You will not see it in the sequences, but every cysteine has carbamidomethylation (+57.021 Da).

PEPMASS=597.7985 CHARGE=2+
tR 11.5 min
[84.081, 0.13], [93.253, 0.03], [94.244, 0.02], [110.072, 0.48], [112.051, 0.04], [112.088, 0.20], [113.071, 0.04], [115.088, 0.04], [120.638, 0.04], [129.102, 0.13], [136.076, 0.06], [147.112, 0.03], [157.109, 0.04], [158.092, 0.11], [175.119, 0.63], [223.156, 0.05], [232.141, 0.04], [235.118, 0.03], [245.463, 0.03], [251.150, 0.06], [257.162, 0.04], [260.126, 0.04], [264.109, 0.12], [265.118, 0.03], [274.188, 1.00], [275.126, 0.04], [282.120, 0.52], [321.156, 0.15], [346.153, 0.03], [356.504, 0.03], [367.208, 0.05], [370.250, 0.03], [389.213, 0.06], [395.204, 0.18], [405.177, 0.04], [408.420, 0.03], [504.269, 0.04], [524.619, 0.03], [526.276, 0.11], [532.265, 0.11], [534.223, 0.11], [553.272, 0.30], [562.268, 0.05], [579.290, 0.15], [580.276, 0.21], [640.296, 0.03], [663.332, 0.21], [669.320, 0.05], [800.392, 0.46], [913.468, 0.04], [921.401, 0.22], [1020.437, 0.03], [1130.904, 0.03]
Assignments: 175.119 is y1, 274.188 is y2, 389.213 is y3, 526.276 is y4, 663.332 is y5, 800.392 is y6, 913.468 is y7, 282.120 is b3, 395.204 is b4, 532.265 is b5, 669.320 is b6, 921.401 is b8, 157.109 is y1-H2O, 158.092 is y1-NH3, 257.162 is y2-NH3, 264.109 is b3-H2O, 367.208 is a4, 504.269 is a5, 223.156 is HI-CO internal, 251.150 is HI internal, 275.126 is HH internal, 110.072 is immonium H, 112.088 is immonium R-NH3
Peptide call: SGHIHHHDVR [almost certain, 99%]
PTMs: none | Molecular formula: C50H75N21O14 | Monoisotopic mass: 1193.5802 Da | Cleavages seen: 7 of 9 | Protein: Cell division cycle protein 20 homolog (CDC20, Q12834) | Position in protein: 287-296 | Neutral mass: 1193.582 Da | Order not shown by the fragments: S1-H3

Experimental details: The sample is from Homo sapiens. Conditions of this sample: material: cell line; strain: HEYA8. Proteins were subjected to digestion with trypsin. Precursors were fragmented using HCD.